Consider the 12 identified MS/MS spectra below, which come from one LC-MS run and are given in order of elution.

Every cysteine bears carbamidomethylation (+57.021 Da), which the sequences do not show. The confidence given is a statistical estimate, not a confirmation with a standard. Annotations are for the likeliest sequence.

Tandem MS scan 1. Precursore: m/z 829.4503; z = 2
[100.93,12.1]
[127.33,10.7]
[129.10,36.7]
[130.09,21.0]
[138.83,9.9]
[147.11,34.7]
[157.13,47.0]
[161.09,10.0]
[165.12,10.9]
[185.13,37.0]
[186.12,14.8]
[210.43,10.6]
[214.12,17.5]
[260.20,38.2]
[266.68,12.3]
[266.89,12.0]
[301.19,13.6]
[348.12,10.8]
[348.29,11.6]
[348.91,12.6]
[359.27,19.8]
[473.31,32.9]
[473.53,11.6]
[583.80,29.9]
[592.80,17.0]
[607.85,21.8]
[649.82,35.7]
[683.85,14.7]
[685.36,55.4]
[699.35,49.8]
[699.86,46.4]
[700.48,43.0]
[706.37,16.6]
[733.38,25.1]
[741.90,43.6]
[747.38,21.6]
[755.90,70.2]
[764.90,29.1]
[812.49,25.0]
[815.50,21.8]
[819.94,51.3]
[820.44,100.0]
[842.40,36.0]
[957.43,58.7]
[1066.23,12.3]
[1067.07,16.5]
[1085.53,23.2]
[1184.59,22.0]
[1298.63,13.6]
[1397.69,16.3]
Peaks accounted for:
147.11: y1
260.20: y2
359.27: y3
473.31: y4
700.48: y6
815.50: y7
607.85: y11 2+
185.13: b2
842.40: b8
957.43: b9
1085.53: b10
1184.59: b11
592.80: b11 2+
1298.63: b12
649.82: b12 2+
1397.69: b13
699.35: b13 2+
755.90: b14 2+
129.10: y1-H2O
130.09: y1-NH3
583.80: b11-H2O 2+
747.38: b14-NH3 2+
157.13: a2
819.94: parent-H2O 2+
820.44: parent-NH3 2+
186.12: internal VN-CO
214.12: internal VN
First choice: AIEEGRADDKVNVLK picked at isotope +1
Reliability: very high, 99%
Other candidates: -
Modifications: none; Protein match: Glycine cleavage system P protein (AXG93_1062s1130, A0A176W5Y8)

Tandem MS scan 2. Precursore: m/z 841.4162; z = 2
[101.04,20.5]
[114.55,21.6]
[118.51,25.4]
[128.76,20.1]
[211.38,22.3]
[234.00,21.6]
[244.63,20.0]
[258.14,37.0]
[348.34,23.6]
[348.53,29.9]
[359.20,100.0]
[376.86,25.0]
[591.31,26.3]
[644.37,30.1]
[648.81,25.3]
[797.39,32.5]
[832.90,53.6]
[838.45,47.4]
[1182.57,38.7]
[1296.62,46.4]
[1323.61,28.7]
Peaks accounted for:
359.20: y3
644.37: y6
838.45: y8
1182.57: y12
1296.62: y13
648.81: y13 2+
258.14: b3
1323.61: b14
832.90: parent-NH3 2+
First choice: SGLQNGATN(deam)GHATLPSR
Reliability: high, 85%
Other candidates: other (very low, 15%)
Modifications: deamidation on N9; Precursor error: -0.1 ppm; Protein match: Uncharacterized protein (AXG93_685s1010, A0A176WGV0)

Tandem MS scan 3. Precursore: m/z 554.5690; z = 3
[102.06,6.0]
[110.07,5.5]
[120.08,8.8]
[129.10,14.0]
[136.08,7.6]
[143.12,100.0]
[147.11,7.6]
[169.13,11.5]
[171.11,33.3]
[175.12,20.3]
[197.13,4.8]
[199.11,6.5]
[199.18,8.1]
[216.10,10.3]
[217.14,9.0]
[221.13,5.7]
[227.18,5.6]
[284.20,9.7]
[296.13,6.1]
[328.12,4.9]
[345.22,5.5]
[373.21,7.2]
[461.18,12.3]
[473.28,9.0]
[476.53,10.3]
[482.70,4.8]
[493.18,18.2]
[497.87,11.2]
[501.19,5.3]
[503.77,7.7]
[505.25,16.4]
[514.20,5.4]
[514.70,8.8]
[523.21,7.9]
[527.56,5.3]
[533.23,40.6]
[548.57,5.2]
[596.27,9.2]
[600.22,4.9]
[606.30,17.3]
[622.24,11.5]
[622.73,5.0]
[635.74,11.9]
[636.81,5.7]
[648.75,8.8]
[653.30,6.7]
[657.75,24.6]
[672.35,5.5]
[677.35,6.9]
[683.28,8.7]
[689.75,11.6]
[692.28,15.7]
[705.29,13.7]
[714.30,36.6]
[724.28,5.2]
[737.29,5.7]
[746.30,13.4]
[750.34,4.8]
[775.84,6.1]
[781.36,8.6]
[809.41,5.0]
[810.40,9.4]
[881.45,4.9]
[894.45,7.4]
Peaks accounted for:
175.12: y1
345.22: y3
505.25: y4
606.30: y5
523.21: y9 2+
689.75: y12 2+
746.30: y13 2+
497.87: y13 3+
171.11: b2
284.20: b3
514.20: y9-H2O 2+
657.75: y12-CH4SO 2+
714.30: y13-CH4SO 2+
737.29: y13-H2O 2+
143.12: a2
533.23: parent-CH4SO 3+
548.57: parent-H2O 3+
First choice: GILAM(ox)DESNATCGLR, carrying a calcium ion in place of two protons (+37.947 Da) at an undetermined site
Reliability: high, 90%
Other candidates: -
Protein match: Fructose-bisphosphate aldolase (AXG93_4542s1060, A0A176W271)

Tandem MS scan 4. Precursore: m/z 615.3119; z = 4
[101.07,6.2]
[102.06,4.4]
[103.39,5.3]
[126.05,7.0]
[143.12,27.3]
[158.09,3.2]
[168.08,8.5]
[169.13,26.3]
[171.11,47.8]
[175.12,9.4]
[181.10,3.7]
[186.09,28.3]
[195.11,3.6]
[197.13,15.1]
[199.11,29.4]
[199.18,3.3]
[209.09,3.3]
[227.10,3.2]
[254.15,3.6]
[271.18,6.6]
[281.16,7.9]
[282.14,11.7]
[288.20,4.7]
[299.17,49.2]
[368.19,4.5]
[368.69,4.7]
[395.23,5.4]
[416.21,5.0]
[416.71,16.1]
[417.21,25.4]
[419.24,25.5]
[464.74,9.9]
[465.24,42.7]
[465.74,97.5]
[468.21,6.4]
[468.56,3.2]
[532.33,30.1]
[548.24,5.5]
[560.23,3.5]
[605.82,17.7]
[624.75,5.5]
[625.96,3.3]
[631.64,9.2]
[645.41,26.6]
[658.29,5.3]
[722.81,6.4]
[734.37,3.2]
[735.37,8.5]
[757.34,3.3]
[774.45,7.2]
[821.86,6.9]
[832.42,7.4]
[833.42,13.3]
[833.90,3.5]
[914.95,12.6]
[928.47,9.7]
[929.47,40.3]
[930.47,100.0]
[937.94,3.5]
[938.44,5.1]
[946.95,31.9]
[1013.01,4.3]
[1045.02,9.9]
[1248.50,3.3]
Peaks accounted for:
175.12: y1
288.20: y2
419.24: y3
532.33: y4
645.41: y5
774.45: y6
833.90: y13 2+
946.95: y15 2+
631.64: y15 3+
1045.02: y17 2+
171.11: b2
158.09: y1-NH3
271.18: y2-NH3
914.95: y15-CH4SO 2+
937.94: y15-H2O 2+
938.44: y15-NH3 2+
1013.01: y17-CH4SO 2+
143.12: a2
395.23: internal PTPV
101.07: Q immonium
102.06: E immonium
First choice: VAPTPVPEVHHEDM(ox)QELIMIR picked at isotope +1
Reliability: high, 95%
Other candidates: -
Modifications: oxidation on M14

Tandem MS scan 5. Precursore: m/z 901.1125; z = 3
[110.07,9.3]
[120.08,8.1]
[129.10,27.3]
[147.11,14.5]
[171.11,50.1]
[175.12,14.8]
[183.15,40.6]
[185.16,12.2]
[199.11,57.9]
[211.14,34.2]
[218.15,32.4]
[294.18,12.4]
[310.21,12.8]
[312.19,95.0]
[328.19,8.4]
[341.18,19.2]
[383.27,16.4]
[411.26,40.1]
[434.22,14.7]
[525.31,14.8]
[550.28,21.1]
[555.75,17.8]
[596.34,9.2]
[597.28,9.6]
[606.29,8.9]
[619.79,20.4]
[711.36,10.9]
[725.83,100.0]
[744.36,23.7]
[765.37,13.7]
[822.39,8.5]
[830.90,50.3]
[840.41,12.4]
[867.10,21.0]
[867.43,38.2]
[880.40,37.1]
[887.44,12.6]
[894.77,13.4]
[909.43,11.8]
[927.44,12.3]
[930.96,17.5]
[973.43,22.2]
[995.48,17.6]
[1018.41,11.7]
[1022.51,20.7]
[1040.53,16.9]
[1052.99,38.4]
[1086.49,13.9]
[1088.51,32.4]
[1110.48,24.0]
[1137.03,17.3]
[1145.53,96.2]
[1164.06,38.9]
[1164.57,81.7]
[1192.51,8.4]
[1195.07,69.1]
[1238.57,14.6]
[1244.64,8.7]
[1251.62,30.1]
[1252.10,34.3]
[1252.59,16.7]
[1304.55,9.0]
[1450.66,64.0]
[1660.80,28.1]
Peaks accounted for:
147.11: y1
218.15: y2
434.22: y4
744.36: y6
973.43: y8
1110.48: y9
555.75: y9 2+
1238.57: y10
619.79: y10 2+
1450.66: y12
725.83: y12 2+
1660.80: y14
830.90: y14 2+
887.44: y15 2+
930.96: y16 2+
995.48: y17 2+
1052.99: y18 2+
1088.51: y19 2+
1145.53: y20 2+
1195.07: y21 2+
867.10: y23 3+
199.11: b2
312.19: b3
411.26: b4
525.31: b5
596.34: b6
711.36: b7
840.41: b8
927.44: b9
1040.53: b10
129.10: y1-H2O
1137.03: y20-NH3 2+
294.18: b3-H2O
822.39: b8-H2O
909.43: b9-H2O
1022.51: b10-H2O
171.11: a2
383.27: a4
894.77: parent-H2O 3+
183.15: internal PI-CO
211.14: internal PI
310.21: internal PIV
341.18: internal PDK
110.07: H immonium
120.08: F immonium
867.43: y23 3+ isotope
First choice: TPIVNADESLPIPDKHNDFYSEAK picked at isotope +1
Reliability: very high, 99%
Other candidates: -
Modifications: none; Protein match: Reticulon-like protein (AXG93_2727s1290, A0A176VCV6)

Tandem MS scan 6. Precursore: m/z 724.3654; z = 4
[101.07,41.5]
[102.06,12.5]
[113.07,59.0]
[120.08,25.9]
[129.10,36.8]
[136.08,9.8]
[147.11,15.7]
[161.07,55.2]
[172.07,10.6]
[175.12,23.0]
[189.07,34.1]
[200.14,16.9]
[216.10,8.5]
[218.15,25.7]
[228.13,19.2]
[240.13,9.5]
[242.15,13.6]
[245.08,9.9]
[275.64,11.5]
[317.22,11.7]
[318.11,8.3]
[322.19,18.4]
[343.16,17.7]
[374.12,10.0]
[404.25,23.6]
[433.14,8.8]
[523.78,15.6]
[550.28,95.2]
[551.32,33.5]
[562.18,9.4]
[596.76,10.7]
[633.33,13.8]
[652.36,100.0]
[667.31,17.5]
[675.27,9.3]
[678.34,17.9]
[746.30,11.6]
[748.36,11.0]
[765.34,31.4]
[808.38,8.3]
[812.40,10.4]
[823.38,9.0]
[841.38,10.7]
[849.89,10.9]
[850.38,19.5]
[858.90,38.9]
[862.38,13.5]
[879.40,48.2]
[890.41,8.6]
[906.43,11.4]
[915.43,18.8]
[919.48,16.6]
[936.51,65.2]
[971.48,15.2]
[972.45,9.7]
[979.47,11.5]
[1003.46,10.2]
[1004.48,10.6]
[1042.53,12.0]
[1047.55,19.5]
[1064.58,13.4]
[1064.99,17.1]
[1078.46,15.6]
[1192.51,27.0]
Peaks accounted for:
147.11: y1
218.15: y2
317.22: y3
404.25: y4
652.36: y6
936.51: y9
1064.58: y10
189.07: b2
318.11: b3
433.14: b4
562.18: b5
675.27: b6
746.30: b7
823.38: b15 2+
858.90: b16 2+
915.43: b17 2+
979.47: b18 2+
1064.99: b20 2+
129.10: y1-H2O
200.14: y2-H2O
919.48: y9-NH3
1047.55: y10-NH3
523.78: y10-H2O 2+
849.89: b16-H2O 2+
850.38: b16-NH3 2+
906.43: b17-H2O 2+
161.07: a2
172.07: internal GN
216.10: internal NT
228.13: internal NI
242.15: internal LQ
245.08: internal ED
374.12: internal EDE
101.07: Q immonium
102.06: E immonium
120.08: F immonium
First choice: GMEDELAKENNKNTAALQGNITFSVAK picked at isotope +1
Reliability: very high, 99%
Other candidates: -
Modifications: none; Protein match: 33 kDa subunit of oxygen evolving system of photosystem II (AXG93_4295s1910, A0A176WD99)

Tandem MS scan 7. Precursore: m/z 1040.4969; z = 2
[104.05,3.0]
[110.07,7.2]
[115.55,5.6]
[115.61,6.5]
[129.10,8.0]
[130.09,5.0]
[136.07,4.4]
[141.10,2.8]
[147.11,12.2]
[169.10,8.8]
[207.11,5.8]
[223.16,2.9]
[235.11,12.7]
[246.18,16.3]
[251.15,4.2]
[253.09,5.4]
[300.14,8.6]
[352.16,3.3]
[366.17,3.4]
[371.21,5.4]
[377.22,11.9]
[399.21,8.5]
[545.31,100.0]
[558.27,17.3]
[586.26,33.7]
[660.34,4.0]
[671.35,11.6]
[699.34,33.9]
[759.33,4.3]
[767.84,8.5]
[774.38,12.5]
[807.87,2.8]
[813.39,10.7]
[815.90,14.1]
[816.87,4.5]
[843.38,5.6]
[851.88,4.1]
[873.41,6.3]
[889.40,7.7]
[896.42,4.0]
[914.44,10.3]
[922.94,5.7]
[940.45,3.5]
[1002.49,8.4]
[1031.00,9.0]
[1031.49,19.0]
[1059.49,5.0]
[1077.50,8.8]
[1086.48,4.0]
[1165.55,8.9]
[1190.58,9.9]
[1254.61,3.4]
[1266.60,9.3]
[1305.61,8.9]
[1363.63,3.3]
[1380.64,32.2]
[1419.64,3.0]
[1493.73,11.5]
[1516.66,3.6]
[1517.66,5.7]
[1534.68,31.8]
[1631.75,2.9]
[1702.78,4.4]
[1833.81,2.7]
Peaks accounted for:
147.11: y1
246.18: y2
377.22: y3
545.31: y5
660.34: y6
774.38: y7
889.40: y8
1002.49: y9
1165.55: y10
1266.60: y11
1380.64: y12
1493.73: y13
815.90: y14 2+
873.41: y15 2+
922.94: y16 2+
235.11: b2
586.26: b5
699.34: b6
813.39: b7
914.44: b8
1077.50: b9
1190.58: b10
1305.61: b11
1419.64: b12
1534.68: b13
767.84: b13 2+
1702.78: b15
851.88: b15 2+
1833.81: b16
129.10: y1-H2O
130.09: y1-NH3
1363.63: y12-NH3
896.42: b8-H2O
1059.49: b9-H2O
1516.66: b13-H2O
1517.66: b13-NH3
759.33: b13-NH3 2+
843.38: b15-NH3 2+
207.11: a2
558.27: a5
671.35: a6
1031.00: parent-H2O 2+
1031.49: parent-NH3 2+
141.10: internal PA-CO
169.10: internal PA
223.16: internal HI-CO
251.15: internal HI
253.09: internal DH
300.14: internal PAM
352.16: internal VDH
366.17: internal DHI
399.21: internal PAMV
104.05: M immonium
110.07: H immonium
136.07: Y immonium
First choice: AYVDHINTYLDNDPAMVK picked at isotope +1
Reliability: very high, 99%
Other candidates: -
Modifications: none

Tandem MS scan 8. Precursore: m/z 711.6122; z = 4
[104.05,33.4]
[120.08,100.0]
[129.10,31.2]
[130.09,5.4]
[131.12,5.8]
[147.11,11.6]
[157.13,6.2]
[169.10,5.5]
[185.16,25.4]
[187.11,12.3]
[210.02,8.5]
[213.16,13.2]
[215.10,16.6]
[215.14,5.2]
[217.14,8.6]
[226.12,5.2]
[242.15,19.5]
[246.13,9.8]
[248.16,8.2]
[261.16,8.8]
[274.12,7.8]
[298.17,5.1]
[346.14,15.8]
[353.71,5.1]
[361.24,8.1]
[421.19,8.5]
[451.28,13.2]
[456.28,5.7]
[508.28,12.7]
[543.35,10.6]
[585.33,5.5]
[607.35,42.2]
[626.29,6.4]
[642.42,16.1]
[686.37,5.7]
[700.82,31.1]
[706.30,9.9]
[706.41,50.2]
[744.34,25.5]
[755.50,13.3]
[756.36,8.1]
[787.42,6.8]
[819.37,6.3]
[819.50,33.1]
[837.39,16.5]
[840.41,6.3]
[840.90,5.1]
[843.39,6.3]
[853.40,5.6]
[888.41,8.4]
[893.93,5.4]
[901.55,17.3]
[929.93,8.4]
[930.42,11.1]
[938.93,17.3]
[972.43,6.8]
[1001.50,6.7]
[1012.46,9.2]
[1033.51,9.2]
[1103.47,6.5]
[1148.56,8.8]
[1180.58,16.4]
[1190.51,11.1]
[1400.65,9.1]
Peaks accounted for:
147.11: y1
248.16: y2
361.24: y3
508.28: y4
607.35: y5
706.41: y6
353.71: y6 2+
819.50: y7
213.16: b2
456.28: b4
585.33: b5
686.37: b6
787.42: b7
853.40: b15 2+
938.93: b17 2+
626.29: b17 3+
1012.46: b18 2+
129.10: y1-H2O
130.09: y1-NH3
246.13: y4-NH3 2+
543.35: y5-CH4SO
642.42: y6-CH4SO
755.50: y7-CH4SO
929.93: b17-H2O 2+
930.42: b17-NH3 2+
185.16: a2
169.10: internal VS-H2O
187.11: internal VS
215.14: internal LT
261.16: internal FL
104.05: M immonium
120.08: F immonium
First choice: VLKDETTMDDNKVSENGFLVVM(ox)LTK picked at isotope +1
Reliability: very high, 99%
Other candidates: -
Modifications: oxidation on M22

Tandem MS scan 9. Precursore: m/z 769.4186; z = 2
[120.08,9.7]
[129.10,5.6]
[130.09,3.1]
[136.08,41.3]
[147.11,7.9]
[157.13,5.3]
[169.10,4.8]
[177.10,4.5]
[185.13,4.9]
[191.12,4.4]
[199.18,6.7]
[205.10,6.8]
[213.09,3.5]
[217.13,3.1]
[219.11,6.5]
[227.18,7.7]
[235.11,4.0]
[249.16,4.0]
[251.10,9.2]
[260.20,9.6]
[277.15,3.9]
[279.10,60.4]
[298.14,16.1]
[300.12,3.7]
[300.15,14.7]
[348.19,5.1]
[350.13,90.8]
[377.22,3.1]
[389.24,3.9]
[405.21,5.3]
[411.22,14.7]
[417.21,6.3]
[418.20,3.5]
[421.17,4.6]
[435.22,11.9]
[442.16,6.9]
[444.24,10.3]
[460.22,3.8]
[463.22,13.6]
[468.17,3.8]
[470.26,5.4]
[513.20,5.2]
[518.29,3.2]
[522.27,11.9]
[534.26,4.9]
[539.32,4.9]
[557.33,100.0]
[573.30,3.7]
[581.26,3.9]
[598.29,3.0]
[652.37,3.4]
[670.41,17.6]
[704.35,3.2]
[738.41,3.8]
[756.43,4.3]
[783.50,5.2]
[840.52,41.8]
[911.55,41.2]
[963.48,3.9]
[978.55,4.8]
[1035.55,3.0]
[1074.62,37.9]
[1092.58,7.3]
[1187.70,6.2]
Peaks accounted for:
147.11: y1
260.20: y2
389.24: y3
557.33: y5
670.41: y6
783.50: y7
840.52: y8
911.55: y9
1074.62: y10
1187.70: y11
279.10: b2
350.13: b3
463.22: b4
129.10: y1-H2O
130.09: y1-NH3
539.32: y5-H2O
251.10: a2
435.22: a4
157.13: internal AL-CO
169.10: internal PA
185.13: internal AL
199.18: internal LI-CO
227.18: internal LI
235.11: internal YA
249.16: internal LY-CO
277.15: internal LY
298.14: internal PAE
300.15: internal DAL
348.19: internal ALY
405.21: internal LYAG
411.22: internal IPAE
136.08: Y immonium
First choice: YDALYAGLIPAELK picked at isotope +1
Reliability: very high, 99%
Other candidates: -
Modifications: none

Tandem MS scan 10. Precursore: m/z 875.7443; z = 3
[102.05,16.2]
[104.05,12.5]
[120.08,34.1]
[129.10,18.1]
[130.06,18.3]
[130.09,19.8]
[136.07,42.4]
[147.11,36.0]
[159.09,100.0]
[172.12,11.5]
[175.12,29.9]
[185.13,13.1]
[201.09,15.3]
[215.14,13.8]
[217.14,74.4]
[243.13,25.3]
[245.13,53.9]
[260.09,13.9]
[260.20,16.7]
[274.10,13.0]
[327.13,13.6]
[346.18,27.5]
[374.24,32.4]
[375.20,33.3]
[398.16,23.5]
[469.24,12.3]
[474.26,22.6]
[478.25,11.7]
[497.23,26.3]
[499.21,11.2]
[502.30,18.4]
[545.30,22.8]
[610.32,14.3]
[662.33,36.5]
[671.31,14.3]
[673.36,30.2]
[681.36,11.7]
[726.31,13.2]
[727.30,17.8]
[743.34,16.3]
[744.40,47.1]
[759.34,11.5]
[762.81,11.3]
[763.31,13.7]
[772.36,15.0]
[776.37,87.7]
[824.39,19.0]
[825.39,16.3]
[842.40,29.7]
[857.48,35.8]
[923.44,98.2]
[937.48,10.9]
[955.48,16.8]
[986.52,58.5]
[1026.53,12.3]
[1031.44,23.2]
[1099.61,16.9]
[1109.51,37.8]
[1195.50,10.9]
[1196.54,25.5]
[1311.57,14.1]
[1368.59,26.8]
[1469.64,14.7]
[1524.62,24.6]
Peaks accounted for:
147.11: y1
260.20: y2
374.24: y3
502.30: y4
662.33: y5
776.37: y6
923.44: y7
1109.51: y8
1196.54: y9
1311.57: y10
1368.59: y11
1469.64: y12
245.13: b2
346.18: b3
743.34: b7
842.40: b8
955.48: b9
1026.53: b10
129.10: y1-H2O
130.09: y1-NH3
759.34: y6-NH3
726.31: b7-NH3
824.39: b8-H2O
937.48: b9-H2O
217.14: a2
185.13: internal LA
201.09: internal AE
215.14: internal LT
260.09: internal GDS
274.10: internal TGD
327.13: internal PDN
398.16: internal PDNA
497.23: internal PDNAV
610.32: internal PDNAVL
102.05: E immonium
104.05: M immonium
120.08: F immonium
159.09: W immonium
First choice: MLTPDNAVLAETGDSWFNCQNLK picked at isotope +1
Reliability: very high, 99%
Other candidates: -
Modifications: only the fixed ones

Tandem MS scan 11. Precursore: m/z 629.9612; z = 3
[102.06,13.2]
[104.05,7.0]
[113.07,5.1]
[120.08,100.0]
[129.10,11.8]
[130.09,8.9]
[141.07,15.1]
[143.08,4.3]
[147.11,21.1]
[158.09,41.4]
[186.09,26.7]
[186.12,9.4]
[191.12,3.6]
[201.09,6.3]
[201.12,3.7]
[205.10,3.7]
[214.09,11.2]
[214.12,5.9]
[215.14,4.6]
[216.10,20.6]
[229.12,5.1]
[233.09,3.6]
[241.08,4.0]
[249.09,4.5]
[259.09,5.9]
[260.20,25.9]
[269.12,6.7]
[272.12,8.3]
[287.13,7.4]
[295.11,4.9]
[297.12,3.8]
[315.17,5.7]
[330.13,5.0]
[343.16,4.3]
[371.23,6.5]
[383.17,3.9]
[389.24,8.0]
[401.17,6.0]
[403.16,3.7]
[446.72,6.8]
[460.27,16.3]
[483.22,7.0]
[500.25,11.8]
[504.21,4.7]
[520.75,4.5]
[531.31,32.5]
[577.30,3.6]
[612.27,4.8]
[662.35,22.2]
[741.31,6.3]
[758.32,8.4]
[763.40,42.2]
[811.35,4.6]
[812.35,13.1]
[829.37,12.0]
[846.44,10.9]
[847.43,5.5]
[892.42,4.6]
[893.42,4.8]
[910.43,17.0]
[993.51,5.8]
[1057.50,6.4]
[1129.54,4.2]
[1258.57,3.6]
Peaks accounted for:
147.11: y1
260.20: y2
389.24: y3
460.27: y4
531.31: y5
662.35: y6
763.40: y7
910.43: y8
1057.50: y9
186.09: b2
287.13: b3
401.17: b4
500.25: b5
758.32: b7
829.37: b8
129.10: y1-H2O
130.09: y1-NH3
371.23: y3-H2O
846.44: y8-CH4SO
892.42: y8-H2O
446.72: y8-H2O 2+
993.51: y9-CH4SO
269.12: b3-H2O
383.17: b4-H2O
483.22: b5-NH3
612.27: b6-NH3
811.35: b8-H2O
812.35: b8-NH3
158.09: a2
143.08: internal AA
186.12: internal NV-CO
201.09: internal EA
201.12: internal VE-CO
205.10: internal TM-CO
214.12: internal NV
216.10: internal TN
229.12: internal VE
233.09: internal TM
241.08: internal EE-H2O
249.09: internal M(ox)T
259.09: internal EE
272.12: internal AAE
295.11: internal FM(ox)
315.17: internal TNV
330.13: internal EEA
343.16: internal NVE
403.16: internal MAAE
102.06: E immonium
104.05: M immonium
120.08: F immonium
893.42: y8-H2O isotope
First choice: NATNVEEAFM(ox)TMAAEIK picked at isotope +2
Reliability: very high, 99%
Other candidates: -
Modifications: oxidation on M10

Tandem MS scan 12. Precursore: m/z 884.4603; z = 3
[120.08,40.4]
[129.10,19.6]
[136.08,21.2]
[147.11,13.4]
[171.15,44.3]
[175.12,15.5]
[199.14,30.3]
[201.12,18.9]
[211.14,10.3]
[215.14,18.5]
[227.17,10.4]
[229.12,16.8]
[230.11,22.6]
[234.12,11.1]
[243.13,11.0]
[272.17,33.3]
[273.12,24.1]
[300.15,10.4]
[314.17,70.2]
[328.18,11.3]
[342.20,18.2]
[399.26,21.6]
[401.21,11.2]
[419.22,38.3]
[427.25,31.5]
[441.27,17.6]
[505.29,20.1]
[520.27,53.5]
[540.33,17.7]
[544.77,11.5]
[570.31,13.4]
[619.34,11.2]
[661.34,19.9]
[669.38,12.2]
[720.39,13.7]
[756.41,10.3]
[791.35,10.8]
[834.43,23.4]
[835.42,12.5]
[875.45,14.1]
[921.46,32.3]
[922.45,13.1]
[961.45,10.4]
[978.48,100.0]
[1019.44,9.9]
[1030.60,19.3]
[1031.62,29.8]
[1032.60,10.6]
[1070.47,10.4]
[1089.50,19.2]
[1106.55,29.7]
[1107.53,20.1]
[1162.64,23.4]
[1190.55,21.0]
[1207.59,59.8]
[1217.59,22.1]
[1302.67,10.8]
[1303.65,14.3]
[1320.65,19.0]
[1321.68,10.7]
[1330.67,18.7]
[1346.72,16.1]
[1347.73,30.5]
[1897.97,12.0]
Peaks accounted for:
147.11: y1
419.22: y4
520.27: y5
619.34: y6
720.39: y7
834.43: y8
921.46: y9
978.48: y10
1106.55: y11
1207.59: y12
1320.65: y13
199.14: b2
314.17: b3
427.25: b4
540.33: b5
669.38: b6
756.41: b7
1217.59: b11
1330.67: b12
129.10: y1-H2O
401.21: y4-H2O
961.45: y10-NH3
1089.50: y11-NH3
544.77: y11-H2O 2+
1190.55: y12-NH3
1302.67: y13-H2O
1303.65: y13-NH3
171.15: a2
399.26: a4
201.12: internal TV
215.14: internal LT
227.17: internal IL
229.12: internal DI
230.11: internal TQ
243.13: internal LE
273.12: internal QGS
300.15: internal EGL
328.18: internal VDI
342.20: internal DIL
441.27: internal VDIL
120.08: F immonium
First choice: VVDILESFQEGLLTQGSNTVTGNTK picked at isotope +1
Reliability: very high, 99%
Other candidates: -
Modifications: none; Protein match: 1-alkyl-2-acetylglycerophosphocholine esterase (AXG93_4689s1260, A0A176WKR8)

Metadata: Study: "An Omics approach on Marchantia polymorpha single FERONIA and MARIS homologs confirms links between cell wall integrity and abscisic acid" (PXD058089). The sample material stems from Marchantia polymorpha. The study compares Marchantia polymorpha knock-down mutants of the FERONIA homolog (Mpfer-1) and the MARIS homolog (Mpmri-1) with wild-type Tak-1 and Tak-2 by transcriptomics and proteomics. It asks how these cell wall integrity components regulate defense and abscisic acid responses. Recorded for this sample: run type: fraction series; material: thallus with rhizoids; pooled conditions: Tak-1, Tak-2, Mpfer-1, Mpmri-1; extract: strong cation exchange fractionation; fraction: SCX fraction 7. Enzyme: trypsin. Mass spectrometer: Q Exactive Plus. Fragmentation method: HCD.